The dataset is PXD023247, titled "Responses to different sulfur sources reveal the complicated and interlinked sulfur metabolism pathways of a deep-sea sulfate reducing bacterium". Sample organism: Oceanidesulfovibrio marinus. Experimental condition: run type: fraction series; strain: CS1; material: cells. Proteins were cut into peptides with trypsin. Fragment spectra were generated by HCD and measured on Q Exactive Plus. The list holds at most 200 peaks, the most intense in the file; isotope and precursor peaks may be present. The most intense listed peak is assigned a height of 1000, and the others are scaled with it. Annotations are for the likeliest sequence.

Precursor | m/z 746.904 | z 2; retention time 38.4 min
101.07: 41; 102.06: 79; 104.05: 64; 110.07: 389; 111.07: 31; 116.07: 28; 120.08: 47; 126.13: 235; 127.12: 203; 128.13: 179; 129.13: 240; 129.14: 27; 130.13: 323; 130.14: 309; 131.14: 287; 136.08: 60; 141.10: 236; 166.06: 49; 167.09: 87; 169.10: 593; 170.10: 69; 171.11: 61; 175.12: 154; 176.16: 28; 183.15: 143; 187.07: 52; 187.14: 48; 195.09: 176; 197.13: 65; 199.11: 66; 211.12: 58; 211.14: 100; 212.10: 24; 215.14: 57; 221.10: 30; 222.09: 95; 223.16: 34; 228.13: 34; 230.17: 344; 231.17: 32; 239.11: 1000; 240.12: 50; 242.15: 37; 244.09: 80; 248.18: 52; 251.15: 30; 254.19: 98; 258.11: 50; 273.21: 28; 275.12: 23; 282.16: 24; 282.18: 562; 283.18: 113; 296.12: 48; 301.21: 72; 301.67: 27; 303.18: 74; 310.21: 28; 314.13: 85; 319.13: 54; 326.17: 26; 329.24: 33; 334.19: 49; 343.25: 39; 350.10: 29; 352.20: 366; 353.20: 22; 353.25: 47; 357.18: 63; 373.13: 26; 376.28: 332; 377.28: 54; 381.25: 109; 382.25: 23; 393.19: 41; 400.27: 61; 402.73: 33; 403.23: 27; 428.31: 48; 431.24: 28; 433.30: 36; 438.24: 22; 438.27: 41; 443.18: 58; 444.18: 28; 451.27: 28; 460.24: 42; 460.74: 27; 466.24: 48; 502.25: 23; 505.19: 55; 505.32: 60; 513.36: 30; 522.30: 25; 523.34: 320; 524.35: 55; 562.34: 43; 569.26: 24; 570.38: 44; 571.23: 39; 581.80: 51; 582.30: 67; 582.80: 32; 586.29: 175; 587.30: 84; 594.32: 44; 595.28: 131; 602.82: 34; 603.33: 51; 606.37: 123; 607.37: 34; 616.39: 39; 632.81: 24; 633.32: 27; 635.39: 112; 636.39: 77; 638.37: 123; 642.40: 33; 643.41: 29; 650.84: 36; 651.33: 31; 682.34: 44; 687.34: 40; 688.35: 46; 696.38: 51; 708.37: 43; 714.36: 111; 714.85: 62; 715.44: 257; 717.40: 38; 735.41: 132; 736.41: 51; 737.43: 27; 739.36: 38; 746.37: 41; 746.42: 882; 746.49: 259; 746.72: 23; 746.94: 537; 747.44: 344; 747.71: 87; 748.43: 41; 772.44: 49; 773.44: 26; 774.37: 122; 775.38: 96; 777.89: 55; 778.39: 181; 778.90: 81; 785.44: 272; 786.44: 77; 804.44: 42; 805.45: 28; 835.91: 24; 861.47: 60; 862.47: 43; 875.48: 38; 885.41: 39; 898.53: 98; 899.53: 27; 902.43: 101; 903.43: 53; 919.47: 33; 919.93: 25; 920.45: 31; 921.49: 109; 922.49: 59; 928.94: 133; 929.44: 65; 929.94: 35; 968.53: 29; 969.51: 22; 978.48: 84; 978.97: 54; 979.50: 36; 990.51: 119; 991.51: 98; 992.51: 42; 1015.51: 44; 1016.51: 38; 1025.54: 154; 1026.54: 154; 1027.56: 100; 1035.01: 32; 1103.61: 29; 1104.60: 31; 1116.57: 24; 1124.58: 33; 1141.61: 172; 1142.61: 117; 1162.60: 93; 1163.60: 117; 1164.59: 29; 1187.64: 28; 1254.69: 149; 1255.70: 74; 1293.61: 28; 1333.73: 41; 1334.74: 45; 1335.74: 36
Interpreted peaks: [(376.28, "y1 +K[TMT6plex]"), (523.34, "y2 +F"), (638.37, "y3 +D"), (785.44, "y4 +F"), (898.53, "y5 +I"), (1141.61, "y7 +NE"), (1254.69, "y8 +I"), (696.38, "y9++ +H"), (239.11, "b2 +TH"), (352.20, "b3 +I"), (466.24, "b4 +N"), (595.28, "b5 +E"), (708.37, "b6 +I"), (1124.58, "y7-NH3"), (221.10, "b2-H2O"), (334.19, "b3-H2O"), (211.12, "a2"), (438.24, "a4"), (357.18, "int INE"), (102.06, "immonium E"), (110.07, "immonium H"), (120.08, "immonium F"), (230.17, "whole tag"), (126.13, "reporter"), (127.12, "reporter"), (128.13, "reporter"), (129.13, "reporter"), (129.14, "reporter"), (130.13, "reporter"), (130.14, "reporter"), (131.14, "reporter"), (111.07, "immonium H 13C"), (231.17, "whole tag 13C"), (240.12, "b2 13C"), (353.20, "b3 13C"), (377.28, "y1 13C"), (524.35, "y2 13C"), (786.44, "y4 13C"), (899.53, "y5 13C"), (1142.61, "y7 13C"), (1255.70, "y8 13C")]
Best hit: THINEIFDFK[TMT6plex] (99%)
Modifications: a TMT 6/10/11-plex tag on K10 | Molecular formula: C67[13C]4H106N15[15N]O19 | Calculated monoisotopic mass: 1491.7925 Da | Bond coverage: 9 of 9 | Neutral mass: 1491.793 Da